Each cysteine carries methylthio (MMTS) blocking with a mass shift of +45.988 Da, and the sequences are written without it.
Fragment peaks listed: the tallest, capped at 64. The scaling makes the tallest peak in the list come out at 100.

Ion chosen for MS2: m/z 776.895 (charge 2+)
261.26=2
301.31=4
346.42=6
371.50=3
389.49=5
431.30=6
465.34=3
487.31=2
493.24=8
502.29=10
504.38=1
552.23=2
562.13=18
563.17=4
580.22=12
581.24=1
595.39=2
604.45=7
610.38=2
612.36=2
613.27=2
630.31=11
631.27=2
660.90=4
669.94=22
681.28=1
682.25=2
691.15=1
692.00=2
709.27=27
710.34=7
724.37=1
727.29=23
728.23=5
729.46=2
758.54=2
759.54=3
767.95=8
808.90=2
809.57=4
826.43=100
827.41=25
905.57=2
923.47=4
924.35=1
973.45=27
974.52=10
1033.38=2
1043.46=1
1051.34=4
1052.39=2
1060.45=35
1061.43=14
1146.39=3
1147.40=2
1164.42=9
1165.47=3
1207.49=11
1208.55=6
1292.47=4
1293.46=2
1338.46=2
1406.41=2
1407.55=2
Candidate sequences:
1. DVMFSFPVQIQNK, probability 99%
Calculated mass: 1551.7755 Da
Matched intensity: 87%
Cleavages seen: 9 of 12
Protein match: Malate dehydrogenase (BEMITA_LOCUS5247, A0A7S5HG12)
Residues: 282-294
Precursor neutral mass: 1551.775 Da
Residues the ladder does not order: D1-V2, P7-V8, N12-K13
Fragment ions: y4 = 502.29, y5 = 630.31, y7 = 826.43, y8 = 973.45, y9 = 1060.45, y10 = 1207.49, y10++ = 604.45, y11++ = 669.94, b4 = 493.24, b5 = 580.22, b6 = 727.29, b8 = 923.47, b9 = 1051.34, b10 = 1164.42, b11 = 1292.47, y11-H2O++ = 660.90, b5-H2O = 562.13, b6-H2O = 709.27, b9-H2O = 1033.38, b10-H2O = 1146.39, a4 = 465.34, a5 = 552.23, precursor-H2O++ = 767.95, b5-H2O isotope = 563.17, b5 isotope = 581.24, y5 isotope = 631.27, b6-H2O isotope = 710.34, b6 isotope = 728.23, y7 isotope = 827.41, b8 isotope = 924.35, y8 isotope = 974.52, b9 isotope = 1052.39, y9 isotope = 1061.43, b10 isotope = 1165.47, y10 isotope = 1208.55, b11 isotope = 1293.46

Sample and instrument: The analysed material came from Bemisia tabaci. Sample conditions: material: whole adult insects; medium: cotton seedlings. Digestion of the proteins employed trypsin. Instrument: LTQ Orbitrap Velos. Fragment masses are of low resolution, good to about 0.5 m/z.